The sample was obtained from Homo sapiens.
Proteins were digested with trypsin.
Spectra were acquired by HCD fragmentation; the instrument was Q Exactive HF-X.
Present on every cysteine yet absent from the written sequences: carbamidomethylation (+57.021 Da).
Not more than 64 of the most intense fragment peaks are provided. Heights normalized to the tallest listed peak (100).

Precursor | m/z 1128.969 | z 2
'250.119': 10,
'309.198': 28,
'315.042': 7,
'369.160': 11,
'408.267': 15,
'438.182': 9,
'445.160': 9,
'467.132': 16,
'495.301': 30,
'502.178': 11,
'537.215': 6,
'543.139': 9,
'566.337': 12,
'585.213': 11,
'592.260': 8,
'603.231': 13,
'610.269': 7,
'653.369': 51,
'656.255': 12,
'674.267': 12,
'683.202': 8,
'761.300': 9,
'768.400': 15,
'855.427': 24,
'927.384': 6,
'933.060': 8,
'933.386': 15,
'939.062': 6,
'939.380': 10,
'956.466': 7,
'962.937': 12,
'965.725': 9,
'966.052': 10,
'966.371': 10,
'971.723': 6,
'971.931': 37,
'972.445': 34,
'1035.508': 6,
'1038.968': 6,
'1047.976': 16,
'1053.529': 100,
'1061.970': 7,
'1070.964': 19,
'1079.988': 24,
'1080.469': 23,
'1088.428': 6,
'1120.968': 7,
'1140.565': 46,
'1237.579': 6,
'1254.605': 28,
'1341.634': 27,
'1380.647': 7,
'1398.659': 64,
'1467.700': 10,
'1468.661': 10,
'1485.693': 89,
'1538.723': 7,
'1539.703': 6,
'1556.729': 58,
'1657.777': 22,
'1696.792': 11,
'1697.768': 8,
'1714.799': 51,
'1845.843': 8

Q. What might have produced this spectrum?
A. M[Oxidation]S[Phospho]PMGTASGSNSPTSDSASVQR[Label:13C(6)] (confidence 90%); or MS[Phospho]PM[Oxidation]GTASGSNSPTSDSASVQR[Label:13C(6)] (confidence 5%)
The site of the modification is ambiguous.

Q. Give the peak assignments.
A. 309.198 = y2+, 408.267 = y3+, 495.301 = y4+, 566.337 = y5+, 653.369 = y6+, 768.400 = y7+, 855.427 = y8+, 1053.529 = y10+, 1140.565 = y11+, 1254.605 = y12+, 1341.634 = y13+, 1398.659 = y14+, 1485.693 = y15+, 1556.729 = y16+, 1657.777 = y17+, 1714.799 = y18+, 1845.843 = y19+, 315.042 = b2+, 543.139 = b4+, 1237.579 = y12-NH3+, 1380.647 = y14-H2O+, 1468.661 = y15-NH3+, 1538.723 = y16-H2O+, 1539.703 = y16-NH3+, 1696.792 = y18-H2O+, 1697.768 = y18-NH3+, 962.937 = y20-H2O++, 445.160 = b4-H3PO4+, 502.178 = b5-H3PO4+, 603.231 = b6-H3PO4+, 674.267 = b7-H3PO4+, 761.300 = b8-H3PO4+, 1079.988 = prec-H3PO4++